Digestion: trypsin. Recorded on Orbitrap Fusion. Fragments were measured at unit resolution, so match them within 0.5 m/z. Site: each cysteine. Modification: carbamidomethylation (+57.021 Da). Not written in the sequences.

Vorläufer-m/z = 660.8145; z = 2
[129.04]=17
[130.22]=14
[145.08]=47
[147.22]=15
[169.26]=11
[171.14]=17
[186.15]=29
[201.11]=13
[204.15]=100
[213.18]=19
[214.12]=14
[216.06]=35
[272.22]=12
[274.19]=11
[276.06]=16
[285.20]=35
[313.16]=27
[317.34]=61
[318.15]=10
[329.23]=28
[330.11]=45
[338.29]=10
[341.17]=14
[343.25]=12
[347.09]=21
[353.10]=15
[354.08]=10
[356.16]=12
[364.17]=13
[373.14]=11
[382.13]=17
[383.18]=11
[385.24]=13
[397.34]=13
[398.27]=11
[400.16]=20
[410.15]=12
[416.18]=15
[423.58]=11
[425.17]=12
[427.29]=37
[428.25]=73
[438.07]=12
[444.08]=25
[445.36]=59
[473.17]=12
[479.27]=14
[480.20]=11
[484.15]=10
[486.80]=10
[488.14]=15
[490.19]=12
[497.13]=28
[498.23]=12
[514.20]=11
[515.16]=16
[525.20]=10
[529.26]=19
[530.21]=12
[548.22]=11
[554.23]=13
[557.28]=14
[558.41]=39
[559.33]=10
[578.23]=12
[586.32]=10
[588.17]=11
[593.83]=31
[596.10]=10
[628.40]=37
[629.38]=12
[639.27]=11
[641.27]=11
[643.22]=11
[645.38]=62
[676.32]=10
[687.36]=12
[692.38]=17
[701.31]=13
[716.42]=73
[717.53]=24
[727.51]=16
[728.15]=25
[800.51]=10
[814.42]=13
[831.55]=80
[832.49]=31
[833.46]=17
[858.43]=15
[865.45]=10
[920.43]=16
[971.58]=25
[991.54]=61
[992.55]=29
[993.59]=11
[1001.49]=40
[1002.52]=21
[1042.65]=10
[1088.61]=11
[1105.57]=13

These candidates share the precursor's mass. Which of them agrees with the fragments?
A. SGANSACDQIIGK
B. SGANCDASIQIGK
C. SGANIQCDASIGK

Choice B (SGANCDASIQIGK). The b and y ion matches total 11 for A, 16 for B and 8 for C.

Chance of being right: 0.99
What each peak is:
- 204.15: y2
- 831.55: y8
- 428.25: y4-NH3
- 716.42: y7
- 645.38: y6
- 991.54: y9
- 317.34: y3
- 445.36: y4
- 145.08: b2
- 330.11: b4
- 558.41: y5
- 427.29: y4-H2O
- 216.06: b3
- 832.49: y8+i
- 186.15: y2-H2O
- 992.55: y9+i
- 313.16: b4-NH3
- 717.53: y7+i
- 147.22: y1
- 814.42: y8-NH3
- 1105.57: y10
- 490.19: b5
- 473.17: b5-NH3
- 588.17: b6-NH3
- 559.33: y5+i
- 676.32: b7